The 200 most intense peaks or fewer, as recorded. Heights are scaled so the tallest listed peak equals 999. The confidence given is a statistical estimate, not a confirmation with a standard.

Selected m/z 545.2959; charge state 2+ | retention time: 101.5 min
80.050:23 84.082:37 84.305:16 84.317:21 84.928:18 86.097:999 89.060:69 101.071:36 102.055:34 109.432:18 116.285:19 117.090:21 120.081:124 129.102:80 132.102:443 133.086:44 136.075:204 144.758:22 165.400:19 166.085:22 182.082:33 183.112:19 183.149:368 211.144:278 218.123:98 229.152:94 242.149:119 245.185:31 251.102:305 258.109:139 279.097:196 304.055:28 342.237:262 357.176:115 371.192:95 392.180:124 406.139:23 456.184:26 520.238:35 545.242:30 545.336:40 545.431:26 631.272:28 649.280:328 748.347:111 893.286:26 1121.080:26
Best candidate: DYLQEVPIL, firm, 99%
Monoisotopic mass: 1088.5754 Da
Error: +1.7 ppm
Protein: Deoxycytidine kinase (DCK, P27707)
Position in protein: 226-234
Taxon: Homo sapiens
Measured neutral mass: 1088.577 Da
Residues the ladder does not order: D1-Y2
Peaks accounted for:
L/I immonium	86.097
Q immonium	101.071
E immonium	102.055
y1	132.102
Y immonium	136.075
PI-CO internal	183.149
PI internal	211.144
LQ internal	242.149
y2	245.185
a2	251.102
QE internal	258.109
b2	279.097
y3	342.237
QEV internal	357.176
LQE internal	371.192
b3	392.180
b4	520.238
b5-H2O	631.272
b5	649.280
b6	748.347

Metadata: Organism of origin: Homo sapiens. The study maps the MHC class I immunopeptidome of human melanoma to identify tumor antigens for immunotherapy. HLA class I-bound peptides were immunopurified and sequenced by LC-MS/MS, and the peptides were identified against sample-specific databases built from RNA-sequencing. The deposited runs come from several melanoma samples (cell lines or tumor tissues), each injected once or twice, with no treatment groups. Recorded for this sample: extract: MHC class I immunoprecipitated peptides. Data were acquired on peptides that had not been treated with a protease. Mass spectrometer used: orbitrap.